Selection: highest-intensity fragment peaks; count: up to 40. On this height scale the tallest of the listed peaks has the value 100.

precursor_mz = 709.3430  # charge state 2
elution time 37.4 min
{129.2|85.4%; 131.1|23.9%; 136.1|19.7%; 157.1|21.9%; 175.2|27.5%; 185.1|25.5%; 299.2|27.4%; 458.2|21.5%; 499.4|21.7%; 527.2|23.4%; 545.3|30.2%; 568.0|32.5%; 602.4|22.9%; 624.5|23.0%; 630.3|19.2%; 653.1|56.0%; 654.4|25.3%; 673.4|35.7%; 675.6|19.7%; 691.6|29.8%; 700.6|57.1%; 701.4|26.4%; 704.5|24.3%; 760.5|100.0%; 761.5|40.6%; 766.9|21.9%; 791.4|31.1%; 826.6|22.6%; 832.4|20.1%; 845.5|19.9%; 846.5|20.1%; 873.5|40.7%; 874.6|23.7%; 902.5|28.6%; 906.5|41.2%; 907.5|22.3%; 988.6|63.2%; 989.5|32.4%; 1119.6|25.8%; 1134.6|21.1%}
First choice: SPNMDISSSPNIR
How sure: near certain, 99%
Competing matches: n/a
Mass error: +3.3 ppm | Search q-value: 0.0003 | Protein match: Bromodomain and WD repeat-containing protein 3 (BRWD3, Q6RI45) | Neutral mass: 1416.671 Da
Peak labels:
a2 or y1-H2O: 157.1
y1: 175.2
b2: 185.1
b3: 299.2
y4: 499.4
b5-H2O: 527.2
b5: 545.3
a6: 630.3
y6: 673.4
precursor-H2O++: 700.6
y7: 760.5
y7 isotope: 761.5
b8: 832.4
y8: 873.5
y8 isotope: 874.6
b9-NH3: 902.5
y9: 988.6
y9 isotope: 989.5
y10: 1119.6

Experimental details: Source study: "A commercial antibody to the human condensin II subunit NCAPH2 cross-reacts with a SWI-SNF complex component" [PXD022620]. Species sampled: Homo sapiens. The sample: extract: on-bead tryptic digest of immunoprecipitate; method: Orbitrap Fusion. Protease for the digest: trypsin. Fragmentation by HCD. Expect fragment mass errors of up to 0.5 m/z.